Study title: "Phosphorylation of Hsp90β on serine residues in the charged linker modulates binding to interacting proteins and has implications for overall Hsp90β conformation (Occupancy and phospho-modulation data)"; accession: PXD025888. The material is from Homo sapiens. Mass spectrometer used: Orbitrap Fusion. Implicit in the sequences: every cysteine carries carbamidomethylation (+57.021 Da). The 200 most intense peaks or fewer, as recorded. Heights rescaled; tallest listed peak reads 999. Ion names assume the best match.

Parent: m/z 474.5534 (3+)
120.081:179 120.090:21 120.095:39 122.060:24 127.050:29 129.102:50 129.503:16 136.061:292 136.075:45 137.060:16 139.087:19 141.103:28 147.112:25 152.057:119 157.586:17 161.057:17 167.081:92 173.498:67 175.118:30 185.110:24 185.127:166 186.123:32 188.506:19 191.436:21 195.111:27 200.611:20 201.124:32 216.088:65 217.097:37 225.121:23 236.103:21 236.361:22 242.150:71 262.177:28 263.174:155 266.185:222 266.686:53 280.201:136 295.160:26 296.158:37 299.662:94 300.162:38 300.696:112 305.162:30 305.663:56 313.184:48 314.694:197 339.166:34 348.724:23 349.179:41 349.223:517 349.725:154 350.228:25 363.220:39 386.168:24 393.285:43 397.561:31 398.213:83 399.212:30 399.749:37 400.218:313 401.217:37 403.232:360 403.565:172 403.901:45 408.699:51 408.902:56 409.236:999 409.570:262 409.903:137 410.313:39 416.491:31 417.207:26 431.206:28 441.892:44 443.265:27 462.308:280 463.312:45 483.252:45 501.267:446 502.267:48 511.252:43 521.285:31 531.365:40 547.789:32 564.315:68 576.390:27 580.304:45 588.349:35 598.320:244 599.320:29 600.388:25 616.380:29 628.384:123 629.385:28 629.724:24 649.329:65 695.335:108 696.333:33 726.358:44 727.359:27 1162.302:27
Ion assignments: y4 at 501.267; y3 at 400.218; b4-H3PO4 at 462.308; y5 at 598.320; y1 at 185.127; b2-NH3 at 263.174; b2 at 280.201; y5 2+ at 299.662; y4 M+1 at 502.267; y2 at 313.184; y4-H2O at 483.252; y5-H2O at 580.304; b4-H3PO4 M+1 at 463.312; b6-H3PO4 at 726.358; prec-H3PO4 3+ at 441.892; b3 at 393.285; y5 2+ M+1 at 300.162; y3 M+1 at 401.217; y2-NH3 at 296.158; y5 M+1 at 599.320; b6-H3PO4 M+1 at 727.359; y3 2+ at 200.611
Rank 1: LR(+10)LS(ph)PS(ph)PTSQR(+10) 0.99
Modified residues: a heavy SILAC label on R2, phosphorylation on S4, phosphorylation on S6 and a heavy SILAC label on R11
Formula: C40[13C]12H94N10[15N]8O23P2
Theoretical neutral mass: 1420.6380 Da
Error: +0.3 ppm
Share of listed intensity explained: 28%
Protein: Prelamin-A/C (LMNA, P02545)
Measured neutral mass: 1420.638 Da
Order taken from the database: L1-R2, S4-S6